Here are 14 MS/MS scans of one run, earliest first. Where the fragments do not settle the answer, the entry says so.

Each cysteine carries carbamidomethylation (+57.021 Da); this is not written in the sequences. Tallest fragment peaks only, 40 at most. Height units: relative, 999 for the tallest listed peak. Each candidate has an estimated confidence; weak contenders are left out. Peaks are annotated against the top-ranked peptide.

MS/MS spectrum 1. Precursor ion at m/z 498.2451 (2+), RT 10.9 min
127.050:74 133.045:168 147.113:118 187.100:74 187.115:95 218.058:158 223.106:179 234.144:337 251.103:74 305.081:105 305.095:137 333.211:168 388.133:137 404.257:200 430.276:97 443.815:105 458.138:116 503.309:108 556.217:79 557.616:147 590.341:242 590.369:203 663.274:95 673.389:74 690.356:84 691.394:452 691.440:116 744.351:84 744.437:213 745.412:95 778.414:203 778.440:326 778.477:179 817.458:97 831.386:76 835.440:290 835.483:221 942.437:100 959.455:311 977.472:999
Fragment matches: 133.05 = a1, 147.11 = y1, 218.06 = b2, 234.14 = y2, 305.10 = b3, 333.21 = y3, 388.13 = b4-H2O, 404.26 = y4, 503.31 = y5, 590.34 = y6, 663.27 = b7, 673.39 = y7-H2O, 691.39 = y7, 778.44 = y8, 835.44 = y9
Best candidate: CGSTSVAVSK (0.99)
Error: +0.3 ppm
Matched intensity: 42%
Stretches of unproven order: none

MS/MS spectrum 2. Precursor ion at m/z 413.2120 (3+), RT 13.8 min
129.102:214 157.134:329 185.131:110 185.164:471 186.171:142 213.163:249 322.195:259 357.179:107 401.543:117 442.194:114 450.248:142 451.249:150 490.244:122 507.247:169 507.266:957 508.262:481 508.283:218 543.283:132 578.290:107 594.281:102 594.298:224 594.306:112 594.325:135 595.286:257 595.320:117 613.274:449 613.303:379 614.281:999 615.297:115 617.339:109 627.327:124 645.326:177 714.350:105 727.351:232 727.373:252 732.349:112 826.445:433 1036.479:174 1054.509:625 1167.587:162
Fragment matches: 157.13 = a2, 185.13 = b2, 357.18 = b7-H2O++, 450.25 = y3, 490.24 = y4-NH3, 507.27 = y4, 543.28 = b5, 594.30 = y5, 1036.48 = y9-NH3
Best candidate: AIKDDTSGQFR (0.99)
Error: +3.5 ppm
Matched intensity: 23%
Species: Opisthorchis viverrini
Stretches of unproven order: A1-I2, K3-D5, Q9-R11

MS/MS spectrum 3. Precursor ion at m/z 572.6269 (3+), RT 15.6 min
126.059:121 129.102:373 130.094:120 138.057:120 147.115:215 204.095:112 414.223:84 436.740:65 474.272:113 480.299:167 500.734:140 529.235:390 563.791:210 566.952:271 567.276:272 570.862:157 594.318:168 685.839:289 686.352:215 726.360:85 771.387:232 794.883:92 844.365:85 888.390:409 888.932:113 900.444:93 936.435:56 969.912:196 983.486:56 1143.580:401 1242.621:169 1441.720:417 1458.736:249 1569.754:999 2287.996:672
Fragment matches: 129.10 = y1-H2O, 147.12 = y1, 474.27 = y4, 529.24 = b4, 566.95 = parent-NH3+++, 594.32 = y10++, 685.84 = b11++, 771.39 = y13-H2O++, 844.37 = b7, 1242.62 = b10, 1441.72 = b12, 1569.75 = b13
Best candidate: RQEDSIDRIEQAQK (0.90)
Error: -0.6 ppm
Matched intensity: 47%
Stretches of unproven order: R1-D4, S5-D7, R8-E10

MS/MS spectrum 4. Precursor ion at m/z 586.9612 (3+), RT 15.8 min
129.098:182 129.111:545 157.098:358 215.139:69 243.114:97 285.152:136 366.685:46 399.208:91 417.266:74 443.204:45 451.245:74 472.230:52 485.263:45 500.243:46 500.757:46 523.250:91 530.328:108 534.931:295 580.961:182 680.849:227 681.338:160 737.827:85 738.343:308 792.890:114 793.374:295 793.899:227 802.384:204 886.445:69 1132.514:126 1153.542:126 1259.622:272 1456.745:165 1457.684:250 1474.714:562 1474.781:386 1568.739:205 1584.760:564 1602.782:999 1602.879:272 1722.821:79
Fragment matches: 157.10 = b2, 215.14 = int. TI, 285.15 = b3, 500.24 = b5, 530.33 = y4, 534.93 = y13+++, 580.96 = parent-H2O+++, 680.85 = y11++, 792.89 = b14++, 793.37 = y13-NH3++, 1259.62 = y10, 1457.68 = y12-NH3, 1474.71 = y12, 1584.76 = b14, 1602.78 = y13
Best candidate: GVQNTDQDRNTIIER (0.90)
Error: -2.2 ppm
Matched intensity: 54%
Stretches of unproven order: G1-V2, D6-T11, I12-E14

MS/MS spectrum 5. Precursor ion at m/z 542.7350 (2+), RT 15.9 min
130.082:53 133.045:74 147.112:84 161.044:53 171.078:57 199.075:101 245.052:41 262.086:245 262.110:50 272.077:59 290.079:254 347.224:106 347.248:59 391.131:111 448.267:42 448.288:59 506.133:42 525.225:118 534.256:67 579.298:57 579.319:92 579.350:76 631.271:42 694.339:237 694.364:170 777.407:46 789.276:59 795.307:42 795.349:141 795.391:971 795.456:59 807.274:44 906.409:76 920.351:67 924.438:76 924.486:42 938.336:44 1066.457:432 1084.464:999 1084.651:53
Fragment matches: 133.05 = a1, 147.11 = y1, 262.09 = a2, 290.08 = b2, 347.22 = y3, 391.13 = b3, 579.32 = y5, 694.34 = y6, 795.39 = y7, 807.27 = b7-H2O, 906.41 = y8-H2O, 920.35 = b8-H2O, 924.44 = y8, 1084.46 = parent
Best candidate: CETDMTSIK (0.99)
Error: -2.0 ppm
Matched intensity: 62%
Stretches of unproven order: M5-T6, S7-I8

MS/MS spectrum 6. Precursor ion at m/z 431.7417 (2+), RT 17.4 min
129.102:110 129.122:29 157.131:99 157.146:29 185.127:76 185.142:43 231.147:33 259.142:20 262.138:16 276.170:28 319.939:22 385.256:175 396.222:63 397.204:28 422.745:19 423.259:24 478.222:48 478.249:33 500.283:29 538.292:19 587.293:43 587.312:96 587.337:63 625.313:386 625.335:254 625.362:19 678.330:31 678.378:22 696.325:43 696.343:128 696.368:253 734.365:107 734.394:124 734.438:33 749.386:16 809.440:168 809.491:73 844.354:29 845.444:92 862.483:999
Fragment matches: 259.14 = b2-NH3, 276.17 = b2, 385.26 = y3, 422.75 = parent-H2O++, 478.22 = b4, 500.28 = y4, 587.31 = y5, 734.39 = y6
Best candidate: KFSDPLR (0.90)
Error: -2.3 ppm
Matched intensity: 14%
Stretches of unproven order: P5-R7

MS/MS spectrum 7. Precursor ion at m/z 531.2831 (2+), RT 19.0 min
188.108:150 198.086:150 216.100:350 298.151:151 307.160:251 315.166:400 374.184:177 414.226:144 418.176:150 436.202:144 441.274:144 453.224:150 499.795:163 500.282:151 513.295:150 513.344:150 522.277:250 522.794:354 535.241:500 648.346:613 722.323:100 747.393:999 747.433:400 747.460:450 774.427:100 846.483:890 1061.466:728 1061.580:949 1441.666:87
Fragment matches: 188.11 = a2, 198.09 = b2-H2O, 216.10 = b2, 315.17 = b3, 418.18 = y3-H2O, 441.27 = int. VLVE, 522.28 = parent-H2O++, 648.35 = y5, 846.48 = y7, 1061.58 = parent
Best candidate: NTVVLVECK (0.85)
Error: -6.6 ppm
Matched intensity: 43%
Stretches of unproven order: N1-T2, L5-K9

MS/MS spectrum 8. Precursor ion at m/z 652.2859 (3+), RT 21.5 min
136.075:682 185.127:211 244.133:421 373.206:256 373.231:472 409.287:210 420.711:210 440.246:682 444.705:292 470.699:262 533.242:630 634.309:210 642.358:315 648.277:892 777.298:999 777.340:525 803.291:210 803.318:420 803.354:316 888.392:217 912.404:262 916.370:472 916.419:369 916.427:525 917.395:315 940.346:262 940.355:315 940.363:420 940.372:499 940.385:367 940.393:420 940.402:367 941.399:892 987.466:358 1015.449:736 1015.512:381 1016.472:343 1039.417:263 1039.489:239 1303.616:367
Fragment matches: 136.08 = Y immonium, 470.70 = y7++, 533.24 = y4, 648.28 = y5, 803.32 = b6, 912.40 = y14++, 940.39 = y7, 987.47 = a8, 1015.45 = b8
Best candidate: MDQHYQLVYEDCPTR (0.90)
Error: +0.5 ppm
Matched intensity: 28%
Species: Opisthorchis viverrini
Stretches of unproven order: D2-Q6, L7-V8, Y9-E10, C12-R15

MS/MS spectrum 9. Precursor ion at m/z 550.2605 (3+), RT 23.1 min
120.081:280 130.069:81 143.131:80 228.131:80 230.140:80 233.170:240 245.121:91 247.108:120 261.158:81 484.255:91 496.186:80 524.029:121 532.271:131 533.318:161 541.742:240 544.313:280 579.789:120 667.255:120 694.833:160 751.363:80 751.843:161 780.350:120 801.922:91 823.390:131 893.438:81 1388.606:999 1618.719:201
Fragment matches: 120.08 = F immonium, 261.16 = b2, 579.79 = y10++, 751.36 = y13++, 751.84 = b13++, 780.35 = y7, 893.44 = y8, 1388.61 = y12
Best candidate: FLDDQHLLTCSGDK (0.90)
Error: +2.1 ppm
Matched intensity: 43%
Stretches of unproven order: Q5-H6, L8-D13

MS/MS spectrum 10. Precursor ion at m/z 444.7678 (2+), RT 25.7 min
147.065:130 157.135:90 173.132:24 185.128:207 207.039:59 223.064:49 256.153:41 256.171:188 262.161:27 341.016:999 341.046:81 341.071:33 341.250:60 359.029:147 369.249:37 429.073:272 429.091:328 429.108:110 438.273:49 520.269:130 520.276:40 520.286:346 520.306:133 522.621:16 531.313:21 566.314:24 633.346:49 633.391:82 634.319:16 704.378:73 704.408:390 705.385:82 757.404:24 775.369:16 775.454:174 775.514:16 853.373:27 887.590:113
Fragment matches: 157.14 = a2, 185.13 = b2, 256.17 = b3, 369.25 = b4, 520.29 = y4, 704.41 = y6, 775.45 = y7
Best candidate: IAALPTFR (0.90)
Error: -2.1 ppm
Matched intensity: 30%
Species: Opisthorchis viverrini
Stretches of unproven order: P5-R8

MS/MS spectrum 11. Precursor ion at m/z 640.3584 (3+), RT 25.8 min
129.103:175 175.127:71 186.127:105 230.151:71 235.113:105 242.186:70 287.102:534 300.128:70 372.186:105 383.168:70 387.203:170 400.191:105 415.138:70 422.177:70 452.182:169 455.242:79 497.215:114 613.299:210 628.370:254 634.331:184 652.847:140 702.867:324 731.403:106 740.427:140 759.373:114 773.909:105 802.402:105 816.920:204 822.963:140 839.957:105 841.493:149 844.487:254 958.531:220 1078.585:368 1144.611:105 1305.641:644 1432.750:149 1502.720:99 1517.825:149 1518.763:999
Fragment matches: 129.10 = y1-H2O, 242.19 = b2, 731.40 = y6, 740.43 = b7, 773.91 = y14-NH3++, 822.96 = b15++, 841.49 = b8, 844.49 = y7, 1078.59 = y9, 1432.75 = b13
Best candidate: KLNAEALTPHIDELVQK (0.90)
Error: +0.5 ppm
Matched intensity: 22%
Stretches of unproven order: K1-L2, N3-L7, P9-H10, D12-E13, L14-V15, Q16-K17

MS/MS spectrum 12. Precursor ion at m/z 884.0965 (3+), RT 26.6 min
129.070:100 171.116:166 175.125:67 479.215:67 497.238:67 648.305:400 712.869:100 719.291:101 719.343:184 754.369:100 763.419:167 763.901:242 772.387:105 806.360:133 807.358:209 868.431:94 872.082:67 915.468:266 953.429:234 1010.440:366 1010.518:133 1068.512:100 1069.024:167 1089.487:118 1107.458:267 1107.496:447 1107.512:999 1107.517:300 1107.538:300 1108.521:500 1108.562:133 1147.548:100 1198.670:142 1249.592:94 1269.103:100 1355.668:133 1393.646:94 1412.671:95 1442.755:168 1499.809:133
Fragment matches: 171.12 = b2, 497.24 = b6-H2O, 648.31 = y6, 712.87 = b14-H2O++, 719.34 = y7, 772.39 = b15++, 806.36 = y8, 915.47 = b9, 953.43 = y9, 1010.44 = y10, 1068.51 = y20++, 1089.49 = y11-H2O, 1107.51 = y11, 1108.52 = y11 isotope, 1147.55 = y22++, 1269.10 = y25++, 1442.76 = b14
Best candidate: LGADGTMLRPTIESTPGFSASADAER (0.90)
Error: -1.0 ppm
Matched intensity: 53%
Species: Opisthorchis viverrini
Stretches of unproven order: A3-D4, G5-T6, M7-R9, P10-S14, S21-R26

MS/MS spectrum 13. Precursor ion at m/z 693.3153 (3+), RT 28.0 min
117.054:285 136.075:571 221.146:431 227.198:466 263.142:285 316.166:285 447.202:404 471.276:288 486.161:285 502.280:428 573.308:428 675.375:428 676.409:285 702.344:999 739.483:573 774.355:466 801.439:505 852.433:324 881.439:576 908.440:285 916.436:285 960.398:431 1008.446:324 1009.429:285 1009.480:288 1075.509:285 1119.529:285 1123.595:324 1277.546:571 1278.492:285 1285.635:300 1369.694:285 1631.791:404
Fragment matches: 136.08 = Y immonium, 502.28 = y4, 573.31 = y5, 702.34 = y6, 774.36 = b7, 916.44 = y8
Best candidate: GPYEPMVWDSDVEAQAQR (0.90)
Error: +1.4 ppm
Matched intensity: 25%
Stretches of unproven order: G1-V7, W8-S10, D11-V12, Q15-R18

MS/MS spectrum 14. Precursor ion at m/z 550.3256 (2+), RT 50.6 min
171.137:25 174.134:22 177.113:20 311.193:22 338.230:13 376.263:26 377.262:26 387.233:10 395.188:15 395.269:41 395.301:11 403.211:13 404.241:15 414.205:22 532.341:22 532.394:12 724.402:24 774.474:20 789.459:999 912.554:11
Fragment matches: nothing assigned
Best candidate: no reliable match

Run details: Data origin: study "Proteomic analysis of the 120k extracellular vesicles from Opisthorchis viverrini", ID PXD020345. The biological material was derived from Opisthorchis viverrini. Vesicles from adult fluke culture medium purified by ultracentrifugation and an iodixanol gradient; trypsin shaving, sonication cargo release, Triton/SDS membrane solubilisation; in-gel digestion (5 slices); Eksigent nanoLC C18, TripleTOF 6600, positive mode, information-dependent acquisition. Enzyme used for proteolysis: trypsin. Acquisition instrument: TripleTOF 6600.